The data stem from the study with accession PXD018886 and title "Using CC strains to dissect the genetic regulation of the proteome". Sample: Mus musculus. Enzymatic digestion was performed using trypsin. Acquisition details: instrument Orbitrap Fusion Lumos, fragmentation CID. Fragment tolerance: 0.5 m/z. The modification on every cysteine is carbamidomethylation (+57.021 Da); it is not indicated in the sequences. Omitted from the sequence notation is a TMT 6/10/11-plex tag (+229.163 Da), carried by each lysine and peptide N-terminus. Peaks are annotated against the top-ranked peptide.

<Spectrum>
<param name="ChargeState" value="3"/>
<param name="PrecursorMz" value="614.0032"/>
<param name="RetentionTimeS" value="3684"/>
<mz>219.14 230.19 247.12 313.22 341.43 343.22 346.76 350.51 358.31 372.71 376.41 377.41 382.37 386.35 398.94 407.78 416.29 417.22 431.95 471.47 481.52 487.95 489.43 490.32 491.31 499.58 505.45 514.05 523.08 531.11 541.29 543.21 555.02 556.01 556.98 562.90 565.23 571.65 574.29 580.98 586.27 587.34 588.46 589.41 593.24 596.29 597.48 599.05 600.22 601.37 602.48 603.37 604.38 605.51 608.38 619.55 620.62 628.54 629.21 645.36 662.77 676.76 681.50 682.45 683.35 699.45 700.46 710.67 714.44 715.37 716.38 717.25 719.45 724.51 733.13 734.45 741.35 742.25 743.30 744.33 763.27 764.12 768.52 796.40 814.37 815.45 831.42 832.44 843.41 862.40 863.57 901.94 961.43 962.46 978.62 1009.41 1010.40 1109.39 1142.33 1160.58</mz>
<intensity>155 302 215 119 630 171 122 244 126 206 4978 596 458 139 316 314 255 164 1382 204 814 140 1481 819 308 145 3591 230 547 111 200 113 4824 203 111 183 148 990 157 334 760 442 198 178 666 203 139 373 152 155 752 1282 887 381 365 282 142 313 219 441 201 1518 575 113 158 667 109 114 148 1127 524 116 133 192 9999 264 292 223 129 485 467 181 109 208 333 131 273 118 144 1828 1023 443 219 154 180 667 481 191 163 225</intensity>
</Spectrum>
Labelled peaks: 376.41 = y1, 489.43 = y2, 586.27 = y3, 715.37 = y4, 862.40 = y5, 431.95 = y5^2, 1009.41 = y6, 505.45 = y6^2, 629.21 = b4, 744.33 = b5, 831.42 = b6, 416.29 = b6^2, 676.76 = b10^2, 733.13 = b11^2, 377.41 = y1 isotope, 716.38 = y4 isotope, 832.44 = b6 isotope, 863.57 = y5 isotope, 1010.40 = y6 isotope
Leading candidate: QVATDSM(+15.99)FEPLK - very high, 98%
Modified residues: oxidation on M7 | Molecular formula: C76[13C]8H136N16[15N]2O25S | Monoisotopic mass: 1838.9854 Da | Error: +1.3 ppm | Explained intensity: 53% | Cleavages seen: 8 of 11 | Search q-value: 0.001 | Protein match: Dynein axonemal heavy chain 17 (Dnah17, Q69Z23) | Taxon: Mus musculus